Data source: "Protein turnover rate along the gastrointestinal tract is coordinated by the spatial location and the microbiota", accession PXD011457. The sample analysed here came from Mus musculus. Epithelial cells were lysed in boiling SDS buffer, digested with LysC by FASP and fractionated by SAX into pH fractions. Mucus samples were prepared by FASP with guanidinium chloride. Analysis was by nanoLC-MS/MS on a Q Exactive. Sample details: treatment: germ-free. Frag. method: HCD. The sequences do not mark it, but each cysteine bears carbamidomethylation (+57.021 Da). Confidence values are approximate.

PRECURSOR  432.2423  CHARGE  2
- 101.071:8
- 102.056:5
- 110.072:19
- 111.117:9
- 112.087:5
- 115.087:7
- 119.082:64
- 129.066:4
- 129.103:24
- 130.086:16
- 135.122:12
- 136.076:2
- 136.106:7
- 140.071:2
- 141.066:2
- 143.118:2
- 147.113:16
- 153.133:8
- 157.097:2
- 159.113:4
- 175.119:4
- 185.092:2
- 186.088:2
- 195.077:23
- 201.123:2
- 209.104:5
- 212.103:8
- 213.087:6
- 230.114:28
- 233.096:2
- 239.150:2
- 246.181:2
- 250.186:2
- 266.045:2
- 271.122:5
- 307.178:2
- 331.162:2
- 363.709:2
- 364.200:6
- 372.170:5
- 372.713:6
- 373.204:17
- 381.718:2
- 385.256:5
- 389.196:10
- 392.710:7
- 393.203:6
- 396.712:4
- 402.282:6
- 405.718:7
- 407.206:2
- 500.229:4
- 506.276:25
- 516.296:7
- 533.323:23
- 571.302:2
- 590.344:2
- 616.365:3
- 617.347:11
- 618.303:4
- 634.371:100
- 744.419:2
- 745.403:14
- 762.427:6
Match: TQTMRVK [firm]
PTMs: none
Molecular formula: C35H66N12O11S
Theoretical neutral mass: 862.4695 Da
Precursor mass error: +0.7 ppm
Matched intensity: 55%
Species: Mus musculus
Annotation:
- 101.071:8 [immonium Q]
- 102.056:5 [?]
- 110.072:19 [?]
- 111.117:9 [?]
- 112.087:5 [immonium R-NH3]
- 115.087:7 [?]
- 119.082:64 [?]
- 129.066:4 [?]
- 129.103:24 [y1-H2O]
- 130.086:16 [y1-NH3]
- 135.122:12 [?]
- 136.076:2 [?]
- 136.106:7 [?]
- 140.071:2 [?]
- 141.066:2 [?]
- 143.118:2 [?]
- 147.113:16 [y1]
- 153.133:8 [?]
- 157.097:2 [?]
- 159.113:4 [?]
- 175.119:4 [?]
- 185.092:2 [?]
- 186.088:2 [?]
- 195.077:23 [?]
- 201.123:2 [?]
- 209.104:5 [?]
- 212.103:8 [b2-H2O]
- 213.087:6 [b2-NH3]
- 230.114:28 [b2]
- 233.096:2 [internal-TM]
- 239.150:2 [?]
- 246.181:2 [y2]
- 250.186:2 [?]
- 266.045:2 [?]
- 271.122:5 [?]
- 307.178:2 [?]
- 331.162:2 [b3]
- 363.709:2 [?]
- 364.200:6 [?]
- 372.170:5 [?]
- 372.713:6 [y6-H2O++]
- 373.204:17 [y6-NH3++]
- 381.718:2 [y6++]
- 385.256:5 [y3-NH3]
- 389.196:10 [internal-TMR]
- 392.710:7 [?]
- 393.203:6 [?]
- 396.712:4 [?]
- 402.282:6 [y3]
- 405.718:7 [?]
- 407.206:2 [?]
- 500.229:4 [?]
- 506.276:25 [?]
- 516.296:7 [y4-NH3]
- 533.323:23 [y4]
- 571.302:2 [?]
- 590.344:2 [?]
- 616.365:3 [y5-H2O]
- 617.347:11 [y5-NH3]
- 618.303:4 [b5]
- 634.371:100 [y5]
- 744.419:2 [y6-H2O]
- 745.403:14 [y6-NH3]
- 762.427:6 [y6]